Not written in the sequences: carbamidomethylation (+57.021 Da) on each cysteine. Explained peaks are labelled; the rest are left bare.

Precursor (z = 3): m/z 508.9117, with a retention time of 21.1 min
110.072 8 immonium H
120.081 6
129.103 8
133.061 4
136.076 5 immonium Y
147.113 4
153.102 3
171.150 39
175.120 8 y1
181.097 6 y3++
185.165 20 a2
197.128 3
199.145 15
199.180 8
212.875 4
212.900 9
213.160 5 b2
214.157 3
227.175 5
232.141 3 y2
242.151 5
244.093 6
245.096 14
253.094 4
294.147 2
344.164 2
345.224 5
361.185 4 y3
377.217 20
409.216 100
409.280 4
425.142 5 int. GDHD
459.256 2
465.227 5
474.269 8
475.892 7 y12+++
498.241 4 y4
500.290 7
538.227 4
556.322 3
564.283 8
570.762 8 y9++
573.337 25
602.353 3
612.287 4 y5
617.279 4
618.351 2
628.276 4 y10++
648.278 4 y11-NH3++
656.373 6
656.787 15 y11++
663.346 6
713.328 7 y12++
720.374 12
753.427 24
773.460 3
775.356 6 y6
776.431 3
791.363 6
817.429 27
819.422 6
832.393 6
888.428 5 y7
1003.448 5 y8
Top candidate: VLGDHDIYNHEGR [0.99]
PTMs: none
Molecular formula: C65H97N21O22
Protein's organism: Danio rerio
Measured neutral mass: 1523.713 Da
Termini: one end was not made by the enzyme
Stretches of unproven order: none

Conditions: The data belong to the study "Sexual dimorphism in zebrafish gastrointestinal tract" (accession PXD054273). The sample was obtained from Danio rerio. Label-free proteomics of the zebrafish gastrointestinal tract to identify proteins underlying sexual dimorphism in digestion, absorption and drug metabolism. The sample: material: gastrointestinal tract. The digesting enzyme was trypsin. Instrument = Q Exactive HF; fragmentation = HCD.